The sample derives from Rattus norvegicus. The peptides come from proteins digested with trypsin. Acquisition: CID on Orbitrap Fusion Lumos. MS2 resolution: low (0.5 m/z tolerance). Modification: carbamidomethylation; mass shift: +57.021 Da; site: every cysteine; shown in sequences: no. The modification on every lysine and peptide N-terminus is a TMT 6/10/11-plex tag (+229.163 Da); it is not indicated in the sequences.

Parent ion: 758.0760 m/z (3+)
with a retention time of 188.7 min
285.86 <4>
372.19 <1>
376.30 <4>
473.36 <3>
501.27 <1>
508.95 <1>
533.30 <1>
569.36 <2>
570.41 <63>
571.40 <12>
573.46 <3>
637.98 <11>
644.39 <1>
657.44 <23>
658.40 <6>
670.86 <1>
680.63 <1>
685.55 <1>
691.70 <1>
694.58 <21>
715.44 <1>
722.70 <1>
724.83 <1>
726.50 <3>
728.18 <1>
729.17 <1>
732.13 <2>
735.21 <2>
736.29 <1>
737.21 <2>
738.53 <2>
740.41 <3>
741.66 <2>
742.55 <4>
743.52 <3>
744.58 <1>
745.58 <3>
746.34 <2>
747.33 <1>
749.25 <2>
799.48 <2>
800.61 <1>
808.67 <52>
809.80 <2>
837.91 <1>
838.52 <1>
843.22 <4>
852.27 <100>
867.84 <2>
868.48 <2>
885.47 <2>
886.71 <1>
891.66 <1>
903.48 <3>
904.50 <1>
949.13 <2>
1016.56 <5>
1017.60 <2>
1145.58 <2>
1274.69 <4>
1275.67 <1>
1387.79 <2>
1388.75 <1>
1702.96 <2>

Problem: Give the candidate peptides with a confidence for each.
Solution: TDSPLCIEEIEVSPPK 99%

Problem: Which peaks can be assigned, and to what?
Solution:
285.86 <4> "y3++"
372.19 <1> "?"
376.30 <4> "y1"
473.36 <3> "y2"
501.27 <1> "?"
508.95 <1> "?"
533.30 <1> "?"
569.36 <2> "?"
570.41 <63> "y3"
571.40 <12> "y3 M+1"
573.46 <3> "b8++"
637.98 <11> "b9++"
644.39 <1> "?"
657.44 <23> "y4"
658.40 <6> "y4 M+1"
670.86 <1> "?"
680.63 <1> "?"
685.55 <1> "?"
691.70 <1> "?"
694.58 <21> "b10++"
715.44 <1> "?"
722.70 <1> "?"
724.83 <1> "?"
726.50 <3> "?"
728.18 <1> "?"
729.17 <1> "?"
732.13 <2> "?"
735.21 <2> "?"
736.29 <1> "?"
737.21 <2> "?"
738.53 <2> "?"
740.41 <3> "?"
741.66 <2> "?"
742.55 <4> "?"
743.52 <3> "?"
744.58 <1> "?"
745.58 <3> "?"
746.34 <2> "?"
747.33 <1> "?"
749.25 <2> "?"
799.48 <2> "b12-H2O++"
800.61 <1> "?"
808.67 <52> "b12++"
809.80 <2> "?"
837.91 <1> "?"
838.52 <1> "?"
843.22 <4> "?"
852.27 <100> "b13++"
867.84 <2> "?"
868.48 <2> "?"
885.47 <2> "?"
886.71 <1> "?"
891.66 <1> "?"
903.48 <3> "b6"
904.50 <1> "b6 M+1"
949.13 <2> "?"
1016.56 <5> "b7"
1017.60 <2> "b7 M+1"
1145.58 <2> "b8"
1274.69 <4> "b9"
1275.67 <1> "b9 M+1"
1387.79 <2> "?"
1388.75 <1> "?"
1702.96 <2> "?"

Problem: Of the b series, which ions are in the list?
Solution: b6, b7, b8, b9, b10, b12 and b13.

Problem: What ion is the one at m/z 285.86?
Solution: That's y3++ at m/z 285.86, in other words the last 3 residues (PPK), charge 2+.

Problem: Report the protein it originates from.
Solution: All-trans-retinol dehydrogenase [NAD(+)] ADH4 (Adh4, Q64563), residues 18 to 33.

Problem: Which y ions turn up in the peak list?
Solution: y1, y2, y3 and y4.